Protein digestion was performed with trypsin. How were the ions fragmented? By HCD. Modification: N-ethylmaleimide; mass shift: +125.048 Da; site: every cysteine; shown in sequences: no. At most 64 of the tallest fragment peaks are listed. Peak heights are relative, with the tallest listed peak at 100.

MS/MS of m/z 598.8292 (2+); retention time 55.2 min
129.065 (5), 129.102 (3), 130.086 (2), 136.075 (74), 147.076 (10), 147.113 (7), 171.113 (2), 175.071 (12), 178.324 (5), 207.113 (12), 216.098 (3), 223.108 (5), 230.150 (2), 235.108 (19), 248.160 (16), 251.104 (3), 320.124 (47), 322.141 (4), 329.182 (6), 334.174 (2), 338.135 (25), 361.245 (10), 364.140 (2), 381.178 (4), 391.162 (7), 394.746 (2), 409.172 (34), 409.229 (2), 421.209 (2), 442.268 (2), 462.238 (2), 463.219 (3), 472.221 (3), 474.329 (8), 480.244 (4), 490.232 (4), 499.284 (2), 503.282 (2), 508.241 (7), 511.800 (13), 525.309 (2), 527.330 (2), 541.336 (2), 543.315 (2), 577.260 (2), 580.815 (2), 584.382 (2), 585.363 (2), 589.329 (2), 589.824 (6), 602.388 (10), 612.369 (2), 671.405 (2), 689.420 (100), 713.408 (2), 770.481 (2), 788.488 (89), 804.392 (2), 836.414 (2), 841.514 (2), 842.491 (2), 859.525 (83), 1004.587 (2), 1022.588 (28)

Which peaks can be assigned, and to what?
  689.420 y6
  788.488 y7
  859.525 y8
  136.075 imm Y
  320.124 b3-H2O
  409.172 b4
  1022.588 y9
  338.135 b3
  235.108 int YA
  248.160 y2
  511.800 y9 2+
  207.113 int YA-CO
  175.071 b2
  147.076 a2
  602.388 y5
  361.245 y3
  474.329 y4
  508.241 b5
  147.113 y1
  391.162 b4-H2O
  329.182 int SQL
  589.824 precursor-H2O 2+
  223.108 int SY-CO
  322.141 int SYA
  490.232 b5-H2O
  381.178 a4
  480.244 a5
  216.098 int SQ
  129.102 y1-H2O
  251.104 int SY
  442.268 int SQLL
  230.150 y2-H2O
  842.491 y8-NH3
  334.174 int YAV
  836.414 b8
  671.405 y6-H2O
  130.086 y1-NH3
  1004.587 y9-H2O
  503.282 y9-NH3 2+
  421.209 int SYAV
  394.746 y7 2+
  584.382 y5-H2O
  171.113 int AV
  841.514 y8-H2O
  577.260 b6-H2O
  770.481 y7-H2O
  585.363 y5-NH3

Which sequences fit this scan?
SSYAVSQLLTK (high, 99%)

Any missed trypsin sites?
Zero.

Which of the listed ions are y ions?
y1, y2, y3, y4, y5, y6, y7, y8 and y9.